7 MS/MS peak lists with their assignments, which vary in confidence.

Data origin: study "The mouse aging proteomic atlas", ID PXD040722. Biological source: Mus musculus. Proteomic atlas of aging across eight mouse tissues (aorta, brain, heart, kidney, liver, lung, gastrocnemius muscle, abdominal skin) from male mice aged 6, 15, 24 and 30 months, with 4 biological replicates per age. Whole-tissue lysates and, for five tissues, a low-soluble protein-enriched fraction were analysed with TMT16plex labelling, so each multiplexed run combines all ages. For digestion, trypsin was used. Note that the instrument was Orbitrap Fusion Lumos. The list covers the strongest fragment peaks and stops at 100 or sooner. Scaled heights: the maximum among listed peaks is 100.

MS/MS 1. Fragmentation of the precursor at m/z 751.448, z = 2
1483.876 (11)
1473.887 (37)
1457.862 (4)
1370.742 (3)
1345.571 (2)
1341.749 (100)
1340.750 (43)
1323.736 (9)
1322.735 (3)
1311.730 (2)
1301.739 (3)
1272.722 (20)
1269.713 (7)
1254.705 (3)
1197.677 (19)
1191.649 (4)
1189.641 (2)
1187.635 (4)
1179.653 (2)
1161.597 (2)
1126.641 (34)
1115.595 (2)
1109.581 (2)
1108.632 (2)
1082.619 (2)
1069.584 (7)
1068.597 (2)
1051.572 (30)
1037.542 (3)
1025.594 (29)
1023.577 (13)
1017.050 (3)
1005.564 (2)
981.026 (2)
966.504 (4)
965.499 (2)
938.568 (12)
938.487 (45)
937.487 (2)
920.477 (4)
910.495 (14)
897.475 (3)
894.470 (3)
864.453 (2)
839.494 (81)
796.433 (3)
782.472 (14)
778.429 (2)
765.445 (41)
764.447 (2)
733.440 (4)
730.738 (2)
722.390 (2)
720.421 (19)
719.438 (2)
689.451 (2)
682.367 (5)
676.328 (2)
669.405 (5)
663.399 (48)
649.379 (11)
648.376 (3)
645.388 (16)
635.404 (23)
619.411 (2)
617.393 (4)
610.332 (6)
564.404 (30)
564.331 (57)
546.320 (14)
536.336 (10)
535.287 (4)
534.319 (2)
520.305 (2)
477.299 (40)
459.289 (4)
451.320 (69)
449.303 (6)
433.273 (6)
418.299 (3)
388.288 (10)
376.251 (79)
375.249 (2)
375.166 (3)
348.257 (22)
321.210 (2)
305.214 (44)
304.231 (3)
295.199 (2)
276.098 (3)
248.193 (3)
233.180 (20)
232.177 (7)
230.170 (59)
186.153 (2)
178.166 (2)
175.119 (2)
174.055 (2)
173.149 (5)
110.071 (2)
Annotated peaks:
m/z 276.098: GW[Dioxidation] internal
m/z 305.214: intact tag
m/z 348.257: a1
m/z 375.166: VGW[Dioxidation] internal
m/z 376.251: b1
m/z 449.303: a2
m/z 451.320: y1
m/z 459.289: b2-H2O
m/z 477.299: b2
m/z 536.336: a3
m/z 546.320: b3-H2O
m/z 564.331: b3
m/z 564.404: y2
m/z 635.404: a4
m/z 645.388: b4-H2O
m/z 663.399: b4
m/z 720.421: b5
m/z 765.445: y3-NH3
m/z 782.472: y3
m/z 839.494: y4
m/z 910.495: a6
m/z 920.477: b6-H2O
m/z 938.487: b6
m/z 938.568: y5
m/z 1023.577: a7
m/z 1025.594: y6
m/z 1051.572: b7
m/z 1108.632: y7-H2O
m/z 1126.641: y7
Best candidate: [TMTpro]-ATSVGW[Dioxidation]LK[TMTpro], 90%
Molecular formula: C56[13C]14H114N12[15N]4O19; Bonds covered: 7 of 7

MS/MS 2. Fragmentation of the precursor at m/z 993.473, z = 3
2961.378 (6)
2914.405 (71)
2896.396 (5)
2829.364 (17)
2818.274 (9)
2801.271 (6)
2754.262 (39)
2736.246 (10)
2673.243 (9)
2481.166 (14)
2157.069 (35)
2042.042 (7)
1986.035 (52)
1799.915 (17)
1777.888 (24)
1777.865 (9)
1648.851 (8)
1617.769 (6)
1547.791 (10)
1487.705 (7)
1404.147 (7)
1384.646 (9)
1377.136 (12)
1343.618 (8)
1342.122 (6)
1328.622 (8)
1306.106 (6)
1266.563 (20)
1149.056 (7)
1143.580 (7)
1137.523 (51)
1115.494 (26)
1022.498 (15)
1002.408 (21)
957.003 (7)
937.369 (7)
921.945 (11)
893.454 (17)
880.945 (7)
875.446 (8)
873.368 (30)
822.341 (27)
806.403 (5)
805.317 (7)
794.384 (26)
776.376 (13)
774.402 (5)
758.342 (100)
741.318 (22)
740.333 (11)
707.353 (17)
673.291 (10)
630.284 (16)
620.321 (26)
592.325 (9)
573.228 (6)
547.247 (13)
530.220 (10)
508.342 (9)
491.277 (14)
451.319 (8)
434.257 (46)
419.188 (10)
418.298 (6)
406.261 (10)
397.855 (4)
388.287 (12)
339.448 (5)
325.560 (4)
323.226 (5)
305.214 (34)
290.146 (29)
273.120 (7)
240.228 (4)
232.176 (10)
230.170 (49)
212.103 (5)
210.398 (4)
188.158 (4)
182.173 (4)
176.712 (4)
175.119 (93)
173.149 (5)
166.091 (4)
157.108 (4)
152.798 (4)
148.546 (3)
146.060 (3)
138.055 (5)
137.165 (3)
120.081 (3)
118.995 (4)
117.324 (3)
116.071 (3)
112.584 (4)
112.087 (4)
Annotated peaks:
m/z 112.087: imm(R-NH3)
m/z 157.108: y1-H2O
m/z 175.119: y1
m/z 273.120: y2-NH3
m/z 290.146: y2
m/z 305.214: intact tag
m/z 406.261: a1
m/z 419.188: y3
m/z 434.257: b1
m/z 491.277: b2
m/z 530.220: y4-NH3
m/z 547.247: y4
m/z 592.325: a3
m/z 620.321: b3
m/z 630.284: y5-CH4SO
m/z 707.353: b4
m/z 758.342: y6-CH4SO
m/z 774.402: y10-CH4SO^2
m/z 776.376: b5-H2O
m/z 794.384: b5
m/z 805.317: y6-NH3
m/z 806.403: y10^2
m/z 822.341: y6
m/z 873.368: y7-CH4SO
m/z 875.446: b6-H2O
m/z 893.454: b6
m/z 937.369: y7
m/z 957.003: b12^2
m/z 1002.408: y8-CH4SO
m/z 1022.498: b7
m/z 1115.494: y9-CH4SO
m/z 1137.523: b8
m/z 1266.563: b9
m/z 1547.791: y10-CH4SO
m/z 1648.851: y11-CH4SO
m/z 1777.888: y12-CH4SO
m/z 1799.915: b11
m/z 2042.042: b13
m/z 2157.069: b14
m/z 2481.166: y19-CH4SO
Best candidate: [TMTpro]-EGESSVEN[Deamidated]ETK[TMTpro]LEDQM[Oxidation]QEDR, 98%
Molecular formula: C108[13C]14H198N28[15N]4O51S; Bonds covered: 18 of 19

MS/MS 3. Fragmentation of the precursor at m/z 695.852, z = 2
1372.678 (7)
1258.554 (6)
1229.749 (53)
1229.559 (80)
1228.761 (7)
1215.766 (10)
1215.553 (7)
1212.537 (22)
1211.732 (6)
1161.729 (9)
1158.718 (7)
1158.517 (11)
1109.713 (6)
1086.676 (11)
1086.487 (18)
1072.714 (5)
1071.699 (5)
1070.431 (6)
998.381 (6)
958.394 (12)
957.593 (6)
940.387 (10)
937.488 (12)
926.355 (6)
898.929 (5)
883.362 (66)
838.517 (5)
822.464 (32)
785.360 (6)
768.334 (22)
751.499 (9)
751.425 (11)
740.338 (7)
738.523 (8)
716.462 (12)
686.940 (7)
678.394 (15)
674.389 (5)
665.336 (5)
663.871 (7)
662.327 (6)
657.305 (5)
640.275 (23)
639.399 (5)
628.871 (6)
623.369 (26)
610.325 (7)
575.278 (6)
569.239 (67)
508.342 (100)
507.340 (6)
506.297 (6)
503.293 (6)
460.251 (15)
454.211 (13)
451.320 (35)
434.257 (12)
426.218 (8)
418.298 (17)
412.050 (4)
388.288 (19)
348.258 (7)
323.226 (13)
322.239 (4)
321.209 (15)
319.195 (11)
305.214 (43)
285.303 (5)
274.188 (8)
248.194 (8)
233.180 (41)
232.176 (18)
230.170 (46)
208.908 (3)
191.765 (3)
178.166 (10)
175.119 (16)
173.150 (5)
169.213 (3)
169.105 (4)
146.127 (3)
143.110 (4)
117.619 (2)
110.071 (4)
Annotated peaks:
m/z 305.214: intact tag
m/z 426.218: a1
m/z 451.320: y1
m/z 454.211: b1
m/z 508.342: y2
m/z 569.239: b2
m/z 623.369: y3
m/z 640.275: b3
m/z 740.338: a4
m/z 751.425: y4
m/z 768.334: b4
m/z 822.464: y5
m/z 883.362: b5
m/z 937.488: y6
m/z 940.387: b6
Best candidate: [+304.2071]-C[+45.9877]DAQN[+0.9840]GK[+304.2071], 90%

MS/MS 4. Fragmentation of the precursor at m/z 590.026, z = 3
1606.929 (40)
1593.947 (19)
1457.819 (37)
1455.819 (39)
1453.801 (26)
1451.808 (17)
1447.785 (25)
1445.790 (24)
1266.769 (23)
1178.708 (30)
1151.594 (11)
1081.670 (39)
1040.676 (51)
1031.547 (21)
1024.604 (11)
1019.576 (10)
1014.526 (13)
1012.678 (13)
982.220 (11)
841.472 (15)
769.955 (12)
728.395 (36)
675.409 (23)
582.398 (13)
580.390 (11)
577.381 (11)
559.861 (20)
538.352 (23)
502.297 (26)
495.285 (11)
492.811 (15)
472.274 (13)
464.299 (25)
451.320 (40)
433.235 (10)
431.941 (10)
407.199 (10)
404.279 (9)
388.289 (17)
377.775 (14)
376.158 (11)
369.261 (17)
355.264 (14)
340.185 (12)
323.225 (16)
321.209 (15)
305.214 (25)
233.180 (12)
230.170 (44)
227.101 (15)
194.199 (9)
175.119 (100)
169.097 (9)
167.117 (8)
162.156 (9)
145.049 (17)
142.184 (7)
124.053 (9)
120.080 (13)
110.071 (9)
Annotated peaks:
m/z 175.119: y1
m/z 305.214: intact tag
m/z 340.185: LPE internal
m/z 369.261: b1^2
m/z 464.299: b2^2
m/z 502.297: y4
m/z 728.395: y6
m/z 841.472: y7
m/z 1012.678: a3
m/z 1014.526: y8-NH3
m/z 1031.547: y8
m/z 1040.676: b3
m/z 1266.769: b5
m/z 1593.947: b8
Best candidate: [TMTpro]-K[TMTpro]W[Trp->Kynurenin]LPELVDR, 90%
Molecular formula: C69[13C]14H136N16[15N]4O21; Bonds covered: 5 of 8

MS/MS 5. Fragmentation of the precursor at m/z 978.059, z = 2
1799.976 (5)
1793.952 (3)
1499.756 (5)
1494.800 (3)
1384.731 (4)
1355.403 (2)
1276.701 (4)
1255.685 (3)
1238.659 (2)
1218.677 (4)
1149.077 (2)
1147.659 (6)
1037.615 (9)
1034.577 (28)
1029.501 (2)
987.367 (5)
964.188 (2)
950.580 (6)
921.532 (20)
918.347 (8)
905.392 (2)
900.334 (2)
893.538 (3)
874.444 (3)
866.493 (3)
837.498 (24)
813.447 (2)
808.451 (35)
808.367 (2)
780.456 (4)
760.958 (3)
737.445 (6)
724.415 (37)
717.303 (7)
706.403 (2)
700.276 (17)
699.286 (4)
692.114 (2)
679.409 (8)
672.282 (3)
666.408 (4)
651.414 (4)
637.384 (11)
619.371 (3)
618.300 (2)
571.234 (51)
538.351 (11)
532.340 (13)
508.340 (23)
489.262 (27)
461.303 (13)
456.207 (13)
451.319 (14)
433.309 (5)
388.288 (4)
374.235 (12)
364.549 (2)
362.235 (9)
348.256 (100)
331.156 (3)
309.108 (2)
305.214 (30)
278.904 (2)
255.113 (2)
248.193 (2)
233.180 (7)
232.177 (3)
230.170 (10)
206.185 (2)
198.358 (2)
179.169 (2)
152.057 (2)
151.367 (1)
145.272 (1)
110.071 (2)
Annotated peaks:
m/z 305.214: intact tag
m/z 362.235: b1
m/z 433.309: a2
m/z 451.319: y1
m/z 461.303: b2
m/z 532.340: b3
m/z 538.351: y2
m/z 651.414: a4
m/z 666.408: y3
m/z 679.409: b4
m/z 737.445: y4
m/z 780.456: a5
m/z 808.451: b5
m/z 866.493: y5
m/z 893.538: a6
m/z 921.532: b6
m/z 1034.577: y7
m/z 1147.659: y8
m/z 1218.677: b9
m/z 1276.701: y9
m/z 1494.800: y11
Best candidate: [TMTpro]-GVAFELPAEAQSK[TMTpro], 99%
Molecular formula: C76[13C]14H145N17[15N]4O26; Bonds covered: 11 of 12

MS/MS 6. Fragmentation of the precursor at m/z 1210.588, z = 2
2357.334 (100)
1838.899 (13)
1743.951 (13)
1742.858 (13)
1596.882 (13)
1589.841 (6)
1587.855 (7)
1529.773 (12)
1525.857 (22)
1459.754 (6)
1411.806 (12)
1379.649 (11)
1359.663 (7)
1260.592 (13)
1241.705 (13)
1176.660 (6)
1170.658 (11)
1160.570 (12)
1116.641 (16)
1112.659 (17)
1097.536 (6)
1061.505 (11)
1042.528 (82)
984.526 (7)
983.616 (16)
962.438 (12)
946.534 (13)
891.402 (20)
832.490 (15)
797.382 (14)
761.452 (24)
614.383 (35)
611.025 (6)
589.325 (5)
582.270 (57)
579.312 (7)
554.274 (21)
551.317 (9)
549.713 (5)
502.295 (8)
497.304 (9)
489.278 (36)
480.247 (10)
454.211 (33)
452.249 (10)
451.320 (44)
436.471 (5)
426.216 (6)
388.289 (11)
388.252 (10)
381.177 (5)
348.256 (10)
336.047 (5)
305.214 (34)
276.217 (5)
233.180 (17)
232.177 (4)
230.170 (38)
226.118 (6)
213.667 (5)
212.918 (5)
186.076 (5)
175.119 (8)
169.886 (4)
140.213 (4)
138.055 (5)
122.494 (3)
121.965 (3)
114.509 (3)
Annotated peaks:
m/z 175.119: y1
m/z 305.214: intact tag
m/z 381.177: PPDA internal
m/z 426.216: a1
m/z 454.211: b1
m/z 480.247: PPDAV internal
m/z 489.278: y4
m/z 554.274: a2
m/z 579.312: PPDAVV internal
m/z 582.270: b2
m/z 891.402: b5
m/z 962.438: b6
m/z 1042.528: y9
m/z 1061.505: b7
m/z 1160.570: b8
m/z 1260.592: y10
m/z 1359.663: y11
m/z 1529.773: y13
m/z 1838.899: y16
Best candidate: [+304.2071]-C[+45.9877]QPPDAVVW[+31.9898]PQNVDQVSR, 40%

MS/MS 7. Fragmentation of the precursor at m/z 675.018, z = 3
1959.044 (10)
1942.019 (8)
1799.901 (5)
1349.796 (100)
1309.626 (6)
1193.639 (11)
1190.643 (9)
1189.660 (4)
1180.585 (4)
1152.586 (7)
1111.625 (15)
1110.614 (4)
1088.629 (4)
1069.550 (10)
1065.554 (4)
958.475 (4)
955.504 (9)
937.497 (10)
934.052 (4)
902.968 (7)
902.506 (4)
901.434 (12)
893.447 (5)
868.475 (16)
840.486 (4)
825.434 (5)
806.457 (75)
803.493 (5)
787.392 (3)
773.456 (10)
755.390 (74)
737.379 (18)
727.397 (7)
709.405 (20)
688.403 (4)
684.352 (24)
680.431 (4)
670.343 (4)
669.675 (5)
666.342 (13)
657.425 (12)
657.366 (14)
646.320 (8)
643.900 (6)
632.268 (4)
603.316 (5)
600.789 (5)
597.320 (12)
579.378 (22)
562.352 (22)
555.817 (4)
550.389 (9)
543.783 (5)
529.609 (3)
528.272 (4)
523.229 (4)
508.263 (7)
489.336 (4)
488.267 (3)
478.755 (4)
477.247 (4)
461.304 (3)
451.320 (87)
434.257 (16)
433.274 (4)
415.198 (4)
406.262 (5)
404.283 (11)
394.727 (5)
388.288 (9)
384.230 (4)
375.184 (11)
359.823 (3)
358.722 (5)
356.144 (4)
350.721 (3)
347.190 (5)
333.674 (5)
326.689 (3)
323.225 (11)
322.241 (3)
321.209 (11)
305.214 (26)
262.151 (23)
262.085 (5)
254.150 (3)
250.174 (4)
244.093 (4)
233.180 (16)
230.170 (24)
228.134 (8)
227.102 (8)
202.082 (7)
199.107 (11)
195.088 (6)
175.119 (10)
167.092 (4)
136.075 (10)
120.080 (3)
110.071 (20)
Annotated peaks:
m/z 136.075: imm(Y)
m/z 305.214: intact tag
m/z 356.144: PEE internal
m/z 394.727: y4-H2O^2
m/z 406.262: a1
m/z 434.257: b1
m/z 451.320: y1
m/z 477.247: y5^2
m/z 562.352: y2-H2O
m/z 597.320: b2
m/z 666.342: b3-H2O
m/z 684.352: b3
m/z 709.405: y3
m/z 727.397: a4
m/z 737.379: b4-H2O
m/z 755.390: b4
m/z 806.457: y4
m/z 868.475: b5
m/z 937.497: b6-H2O
m/z 955.504: b6
m/z 1069.550: b7
m/z 1152.586: b8-CH4SO
Best candidate: [TMTpro]-EYSALSNM[Oxidation]PEEK[TMTpro] via the M+1 peak, 99%
Molecular formula: C75[13C]14H142N16[15N]4O30S; Bonds covered: 10 of 11